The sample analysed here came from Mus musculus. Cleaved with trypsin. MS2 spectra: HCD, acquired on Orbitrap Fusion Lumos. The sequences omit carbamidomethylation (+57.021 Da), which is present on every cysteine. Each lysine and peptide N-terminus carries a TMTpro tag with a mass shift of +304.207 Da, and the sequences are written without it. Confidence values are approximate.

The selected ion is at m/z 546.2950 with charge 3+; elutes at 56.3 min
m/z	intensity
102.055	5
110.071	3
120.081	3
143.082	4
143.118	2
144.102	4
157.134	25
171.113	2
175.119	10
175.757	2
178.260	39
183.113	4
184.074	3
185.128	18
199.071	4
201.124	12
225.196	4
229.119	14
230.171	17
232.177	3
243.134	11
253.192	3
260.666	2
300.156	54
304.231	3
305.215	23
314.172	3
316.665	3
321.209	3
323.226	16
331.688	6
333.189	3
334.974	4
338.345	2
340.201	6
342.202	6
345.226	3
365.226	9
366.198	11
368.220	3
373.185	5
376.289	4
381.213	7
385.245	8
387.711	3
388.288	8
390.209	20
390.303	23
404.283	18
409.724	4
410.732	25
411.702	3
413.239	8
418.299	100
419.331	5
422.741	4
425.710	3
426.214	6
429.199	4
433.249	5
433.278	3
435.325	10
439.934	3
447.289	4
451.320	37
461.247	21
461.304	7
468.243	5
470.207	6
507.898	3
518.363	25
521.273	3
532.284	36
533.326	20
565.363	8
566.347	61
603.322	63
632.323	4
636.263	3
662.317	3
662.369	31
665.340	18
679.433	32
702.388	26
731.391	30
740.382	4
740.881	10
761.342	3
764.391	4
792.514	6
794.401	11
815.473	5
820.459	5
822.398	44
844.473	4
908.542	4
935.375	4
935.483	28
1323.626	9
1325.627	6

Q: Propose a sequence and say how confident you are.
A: VEECLVAAAGGTR (prob. 0.99)

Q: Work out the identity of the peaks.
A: 175.119 y1 | 333.189 y3 | 390.209 y4 | 461.247 y5 | 532.284 y6 | 603.322 y7 | 702.388 y8 | 815.473 y9 | 404.283 b1 | 533.326 b2 | 662.369 b3 | 822.398 b4 | 935.483 b5 | 373.185 y4-NH3 | 376.289 a1 | 794.401 a4 | 102.055 E immonium | 305.215 whole tag

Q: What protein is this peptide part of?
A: Electrogenic aspartate/glutamate antiporter SLC25A13, mitochondrial (Slc25a13, Q9QXX4), residues 199 to 211.

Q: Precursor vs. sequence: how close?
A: The calculated m/z is 546.2931, so the error is +3.5 ppm.

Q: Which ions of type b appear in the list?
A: b1, b2, b3, b4 and b5.